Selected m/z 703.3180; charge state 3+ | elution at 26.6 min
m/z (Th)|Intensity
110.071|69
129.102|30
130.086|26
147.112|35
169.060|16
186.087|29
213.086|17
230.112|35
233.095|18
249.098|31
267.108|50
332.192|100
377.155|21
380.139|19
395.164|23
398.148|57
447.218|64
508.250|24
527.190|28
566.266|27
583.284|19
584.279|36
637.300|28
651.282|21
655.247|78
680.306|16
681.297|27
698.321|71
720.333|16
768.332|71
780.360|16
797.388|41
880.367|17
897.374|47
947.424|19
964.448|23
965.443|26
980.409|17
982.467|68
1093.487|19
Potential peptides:
1) MEHEQIETQGQVNHN(+0.98)GQK (confident, 98%)
Modified residues: deamidation on N15
Chemical formula: C85H134N28O33S
Calculated mass: 2106.9389 Da
Explained intensity: 83%
Bonds covered: 12 of 17
Taxon: Homo sapiens
Precursor neutral mass: 2106.932 Da
Annotated peaks: {"332.192": "y3", "655.247": "b5", "768.332": "b6", "698.321": "y6", "110.071": "imm. H", "982.467": "y9", "447.218": "y4", "398.148": "b3", "267.108": "EH internal", "897.374": "b7", "797.388": "y7", "584.279": "y5", "147.112": "y1", "230.112": "TQ internal", "249.098": "EH-H2O internal", "129.102": "y1-H2O", "186.087": "QG internal", "527.190": "b4", "681.297": "y6-NH3", "965.443": "y9-NH3", "130.086": "y1-NH3", "508.250": "HEQI internal", "395.164": "HEQ internal", "377.155": "HEQ-H2O internal", "380.139": "b3-H2O", "233.095": "a2", "980.409": "b8-H2O", "780.360": "y7-NH3"}

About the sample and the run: Species sampled: Homo sapiens. Peptides were generated by digestion with trypsin. Fragmentation: HCD.